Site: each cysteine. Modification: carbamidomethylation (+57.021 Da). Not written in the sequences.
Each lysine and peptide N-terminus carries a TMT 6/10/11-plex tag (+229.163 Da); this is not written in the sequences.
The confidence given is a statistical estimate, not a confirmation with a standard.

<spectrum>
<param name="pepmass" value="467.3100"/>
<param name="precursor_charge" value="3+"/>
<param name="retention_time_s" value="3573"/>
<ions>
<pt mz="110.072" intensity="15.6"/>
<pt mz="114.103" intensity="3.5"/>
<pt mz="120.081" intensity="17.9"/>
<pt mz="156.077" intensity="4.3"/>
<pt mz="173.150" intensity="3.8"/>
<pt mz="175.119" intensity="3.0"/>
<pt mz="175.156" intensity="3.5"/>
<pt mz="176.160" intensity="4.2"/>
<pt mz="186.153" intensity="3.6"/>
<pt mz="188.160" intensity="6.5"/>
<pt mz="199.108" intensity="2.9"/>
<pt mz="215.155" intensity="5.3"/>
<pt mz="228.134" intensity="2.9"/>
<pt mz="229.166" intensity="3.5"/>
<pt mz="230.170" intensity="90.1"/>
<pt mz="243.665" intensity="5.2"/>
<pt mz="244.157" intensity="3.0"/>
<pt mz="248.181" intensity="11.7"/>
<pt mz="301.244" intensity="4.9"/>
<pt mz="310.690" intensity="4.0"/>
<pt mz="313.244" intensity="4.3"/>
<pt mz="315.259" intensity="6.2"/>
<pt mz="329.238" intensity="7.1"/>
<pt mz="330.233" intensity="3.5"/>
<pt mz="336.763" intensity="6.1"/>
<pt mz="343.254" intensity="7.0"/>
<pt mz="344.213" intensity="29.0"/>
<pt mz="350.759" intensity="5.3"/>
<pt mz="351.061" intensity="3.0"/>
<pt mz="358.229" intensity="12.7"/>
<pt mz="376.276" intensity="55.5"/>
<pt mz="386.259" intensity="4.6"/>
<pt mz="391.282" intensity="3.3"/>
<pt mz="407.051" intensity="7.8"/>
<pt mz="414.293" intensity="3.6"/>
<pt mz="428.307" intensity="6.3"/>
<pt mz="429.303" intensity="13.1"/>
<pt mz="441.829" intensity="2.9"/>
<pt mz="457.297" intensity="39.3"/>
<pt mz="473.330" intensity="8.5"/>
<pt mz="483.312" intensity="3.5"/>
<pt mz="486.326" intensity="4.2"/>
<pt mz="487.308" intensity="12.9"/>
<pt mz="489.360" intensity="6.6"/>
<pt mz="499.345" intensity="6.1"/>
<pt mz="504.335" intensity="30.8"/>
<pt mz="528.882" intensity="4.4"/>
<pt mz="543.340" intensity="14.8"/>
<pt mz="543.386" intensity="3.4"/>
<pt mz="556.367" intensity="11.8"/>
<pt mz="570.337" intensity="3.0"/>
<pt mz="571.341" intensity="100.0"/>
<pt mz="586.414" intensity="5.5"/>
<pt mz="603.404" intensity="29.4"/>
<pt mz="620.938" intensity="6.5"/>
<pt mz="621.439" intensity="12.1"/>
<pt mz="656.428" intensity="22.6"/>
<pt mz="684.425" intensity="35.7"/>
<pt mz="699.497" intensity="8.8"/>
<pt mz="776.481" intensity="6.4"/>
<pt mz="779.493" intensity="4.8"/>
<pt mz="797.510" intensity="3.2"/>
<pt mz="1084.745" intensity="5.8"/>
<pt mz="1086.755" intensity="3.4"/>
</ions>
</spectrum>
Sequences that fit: {"NINLIVQK": "99%"}
Modifications: only the fixed ones
Mass error: +8.4 ppm
Explained intensity: 62%
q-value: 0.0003
Order taken from the database: none
Ion assignments:
228.134  int IN
230.170  cleaved tag
244.157  y2-NH3^2
344.213  b1
376.276  y1
429.303  a2
457.297  b2
486.326  y2-H2O
487.308  y2-NH3
504.335  y2
571.341  b3
603.404  y3
656.428  a4
684.425  b4
779.493  b5-H2O
797.510  b5

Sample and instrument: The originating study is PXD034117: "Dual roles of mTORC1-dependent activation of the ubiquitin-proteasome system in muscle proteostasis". This one is from Mus musculus. Sample details: material: skeletal muscle. The peptides come from proteins digested with trypsin. Instrument | Q Exactive HF.